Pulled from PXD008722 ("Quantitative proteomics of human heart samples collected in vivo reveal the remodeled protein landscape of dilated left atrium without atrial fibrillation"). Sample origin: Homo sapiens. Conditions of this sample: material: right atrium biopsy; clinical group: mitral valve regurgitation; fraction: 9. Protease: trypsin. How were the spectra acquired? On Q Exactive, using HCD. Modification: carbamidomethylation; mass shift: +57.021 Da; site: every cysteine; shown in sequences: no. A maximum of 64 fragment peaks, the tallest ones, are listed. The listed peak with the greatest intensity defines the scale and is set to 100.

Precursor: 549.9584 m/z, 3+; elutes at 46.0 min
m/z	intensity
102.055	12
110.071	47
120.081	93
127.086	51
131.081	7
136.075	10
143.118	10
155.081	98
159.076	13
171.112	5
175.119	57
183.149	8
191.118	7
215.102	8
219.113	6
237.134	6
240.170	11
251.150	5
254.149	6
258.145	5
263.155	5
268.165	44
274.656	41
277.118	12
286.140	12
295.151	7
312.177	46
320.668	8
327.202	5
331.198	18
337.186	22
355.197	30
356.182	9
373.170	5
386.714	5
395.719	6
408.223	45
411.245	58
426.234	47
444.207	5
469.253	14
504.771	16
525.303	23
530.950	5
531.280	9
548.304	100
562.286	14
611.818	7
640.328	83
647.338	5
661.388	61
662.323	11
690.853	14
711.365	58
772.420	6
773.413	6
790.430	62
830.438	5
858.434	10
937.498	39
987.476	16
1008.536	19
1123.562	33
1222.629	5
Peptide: TGVAPDVFAENMKLR (prob. 0.65); TGVAPDVAFENMKLR (prob. 0.15); TGVAPVDFAENMKLR (prob. 0.10)
Marked peaks for the first candidate: 102.055 E immonium; 120.081 F immonium; 131.081 a2; 159.076 b2; 175.119 y1; 258.145 b3; 268.165 int(VAP); 331.198 y5^2; 386.714 y6-H2O^2; 395.719 y6^2; 408.223 b5-H2O; 426.234 b5; 504.771 y8^2; 611.818 y10^2; 640.328 b7; 661.388 y5; 772.420 y6-H2O; 773.413 y6-NH3; 790.430 y6; 830.438 a9; 858.434 b9; 987.476 b10; 1008.536 y8; 1222.629 y10